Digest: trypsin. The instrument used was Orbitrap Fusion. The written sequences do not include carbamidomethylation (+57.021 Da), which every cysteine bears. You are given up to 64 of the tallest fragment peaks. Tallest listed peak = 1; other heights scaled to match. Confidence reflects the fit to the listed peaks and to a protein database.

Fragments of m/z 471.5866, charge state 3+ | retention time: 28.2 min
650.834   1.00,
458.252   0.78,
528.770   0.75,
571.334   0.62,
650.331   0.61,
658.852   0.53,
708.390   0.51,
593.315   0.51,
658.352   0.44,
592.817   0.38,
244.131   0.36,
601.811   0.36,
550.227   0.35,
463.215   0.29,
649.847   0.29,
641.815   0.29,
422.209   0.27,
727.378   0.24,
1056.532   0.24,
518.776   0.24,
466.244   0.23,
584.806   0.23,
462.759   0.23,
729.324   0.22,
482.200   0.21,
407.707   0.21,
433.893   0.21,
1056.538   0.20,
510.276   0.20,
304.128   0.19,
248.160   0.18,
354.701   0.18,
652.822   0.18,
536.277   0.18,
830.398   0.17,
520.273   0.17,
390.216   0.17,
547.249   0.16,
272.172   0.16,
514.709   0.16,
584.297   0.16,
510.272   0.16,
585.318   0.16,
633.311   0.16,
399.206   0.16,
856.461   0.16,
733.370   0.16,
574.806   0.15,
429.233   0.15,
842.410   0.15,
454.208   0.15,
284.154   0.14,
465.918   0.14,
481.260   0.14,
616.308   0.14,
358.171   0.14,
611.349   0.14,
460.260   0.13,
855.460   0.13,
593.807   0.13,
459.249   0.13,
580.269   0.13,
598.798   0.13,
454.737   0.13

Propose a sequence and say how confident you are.
LDKNSFHIWPR, secure

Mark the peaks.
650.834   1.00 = unknown,
458.252   0.78 = y3,
528.770   0.75 = y8²⁺,
571.334   0.62 = y4,
650.331   0.61 = y10²⁺,
658.852   0.53 = unknown,
708.390   0.51 = y5,
593.315   0.51 = y9²⁺ 13C,
658.352   0.44 = unknown,
592.817   0.38 = y9²⁺,
244.131   0.36 = unknown,
601.811   0.36 = unknown,
550.227   0.35 = unknown,
463.215   0.29 = unknown,
649.847   0.29 = unknown,
641.815   0.29 = y10-NH3²⁺,
422.209   0.27 = unknown,
727.378   0.24 = unknown,
1056.532   0.24 = unknown,
518.776   0.24 = unknown,
466.244   0.23 = unknown,
584.806   0.23 = unknown,
462.759   0.23 = unknown,
729.324   0.22 = unknown,
482.200   0.21 = unknown,
407.707   0.21 = unknown,
433.893   0.21 = y10³⁺,
1056.538   0.20 = y8,
510.276   0.20 = unknown,
304.128   0.19 = unknown,
248.160   0.18 = unknown,
354.701   0.18 = y5²⁺,
652.822   0.18 = unknown,
536.277   0.18 = unknown,
830.398   0.17 = unknown,
520.273   0.17 = unknown,
390.216   0.17 = unknown,
547.249   0.16 = unknown,
272.172   0.16 = y2,
514.709   0.16 = unknown,
584.297   0.16 = y9-NH3²⁺,
510.272   0.16 = unknown,
585.318   0.16 = unknown,
633.311   0.16 = unknown,
399.206   0.16 = unknown,
856.461   0.16 = unknown,
733.370   0.16 = unknown,
574.806   0.15 = unknown,
429.233   0.15 = unknown,
842.410   0.15 = b7,
454.208   0.15 = unknown,
284.154   0.14 = unknown,
465.918   0.14 = unknown,
481.260   0.14 = unknown,
616.308   0.14 = unknown,
358.171   0.14 = DKN internal,
611.349   0.14 = unknown,
460.260   0.13 = unknown,
855.460   0.13 = y6,
593.807   0.13 = unknown,
459.249   0.13 = unknown,
580.269   0.13 = unknown,
598.798   0.13 = unknown,
454.737   0.13 = unknown